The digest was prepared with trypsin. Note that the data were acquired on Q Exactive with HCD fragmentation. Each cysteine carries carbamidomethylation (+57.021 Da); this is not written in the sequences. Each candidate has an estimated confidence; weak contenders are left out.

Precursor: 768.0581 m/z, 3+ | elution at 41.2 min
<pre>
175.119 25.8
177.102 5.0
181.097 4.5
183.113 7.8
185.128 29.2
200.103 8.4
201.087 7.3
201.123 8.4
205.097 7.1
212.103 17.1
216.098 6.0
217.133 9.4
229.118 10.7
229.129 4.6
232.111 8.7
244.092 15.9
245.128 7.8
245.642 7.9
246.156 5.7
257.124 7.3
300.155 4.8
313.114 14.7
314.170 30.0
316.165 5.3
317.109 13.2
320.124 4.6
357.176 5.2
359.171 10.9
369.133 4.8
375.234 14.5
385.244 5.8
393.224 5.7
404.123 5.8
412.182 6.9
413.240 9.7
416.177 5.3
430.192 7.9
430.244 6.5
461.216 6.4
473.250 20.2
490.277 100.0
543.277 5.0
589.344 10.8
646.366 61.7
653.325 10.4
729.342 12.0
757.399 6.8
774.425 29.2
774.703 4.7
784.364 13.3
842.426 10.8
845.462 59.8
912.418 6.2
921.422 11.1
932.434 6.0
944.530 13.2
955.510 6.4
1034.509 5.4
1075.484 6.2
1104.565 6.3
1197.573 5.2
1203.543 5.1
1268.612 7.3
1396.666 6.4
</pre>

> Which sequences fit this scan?
LAEVSNDIIDQCVAQGVPFAR
Reliability: 99%
Lower-ranked matches: nothing close

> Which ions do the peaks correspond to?
m/z 175.119: y1
m/z 185.128: b2
m/z 200.103: internal AQ
m/z 201.087: internal AE
m/z 201.123: internal EV-CO
m/z 216.098: internal DQ-CO
m/z 217.133: internal PF-CO
m/z 229.118: internal EV
m/z 229.129: y2-NH3
m/z 244.092: internal DQ
m/z 245.128: internal PF
m/z 245.642: y4++
m/z 246.156: y2
m/z 257.124: internal AQG
m/z 300.155: internal AEV
m/z 314.170: b3
m/z 316.165: internal PFA
m/z 317.109: internal SND
m/z 357.176: internal IDQ
m/z 385.244: a4
m/z 393.224: y3
m/z 404.123: internal DQC
m/z 413.240: b4
m/z 416.177: internal VSND
m/z 430.192: internal EVSN
m/z 473.250: y4-NH3
m/z 490.277: y4
m/z 589.344: y5
m/z 646.366: y6
m/z 729.342: b7
m/z 757.399: y7-NH3
m/z 774.425: y7
m/z 842.426: b8
m/z 845.462: y8
m/z 944.530: y9
m/z 955.510: b9
m/z 1104.565: y10

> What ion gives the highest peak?
Peak at m/z 490.277, assigned y4: the last 4 residues (PFAR), charge 1+.